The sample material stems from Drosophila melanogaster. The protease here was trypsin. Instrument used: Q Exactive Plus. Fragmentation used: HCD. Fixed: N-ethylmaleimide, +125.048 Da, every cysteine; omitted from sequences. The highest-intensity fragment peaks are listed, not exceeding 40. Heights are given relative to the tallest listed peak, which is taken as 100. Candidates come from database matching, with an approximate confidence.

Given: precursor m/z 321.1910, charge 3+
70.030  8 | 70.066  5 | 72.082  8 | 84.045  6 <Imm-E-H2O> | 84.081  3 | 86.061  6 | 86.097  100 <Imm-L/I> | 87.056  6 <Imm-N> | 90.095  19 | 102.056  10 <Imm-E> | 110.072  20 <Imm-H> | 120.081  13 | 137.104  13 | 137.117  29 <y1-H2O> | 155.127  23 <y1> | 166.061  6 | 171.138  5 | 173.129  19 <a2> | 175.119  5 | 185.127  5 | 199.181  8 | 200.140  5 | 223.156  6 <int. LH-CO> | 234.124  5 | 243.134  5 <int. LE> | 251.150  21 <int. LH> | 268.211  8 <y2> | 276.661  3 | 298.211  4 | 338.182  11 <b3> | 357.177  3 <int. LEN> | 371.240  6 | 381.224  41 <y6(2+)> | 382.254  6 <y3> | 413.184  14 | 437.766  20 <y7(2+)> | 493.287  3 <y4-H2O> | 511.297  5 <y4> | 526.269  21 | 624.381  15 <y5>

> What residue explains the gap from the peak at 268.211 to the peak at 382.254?
The gap is 114.043, which matches asparagine (N), residue mass 114.043.

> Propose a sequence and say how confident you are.
  SLHLENIK[+8.0142] (99%)

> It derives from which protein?
GM12308p (CG32549-RA, D0IQG9), residues 168 to 175; the same sequence is also encoded elsewhere (other genes: 1).

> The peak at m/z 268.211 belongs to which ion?
Peak at m/z 268.211, assigned y2: the last 2 residues (IK), charge 1+.

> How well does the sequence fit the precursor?
That is an error of +2.9 ppm, since the calculated m/z is 321.1901.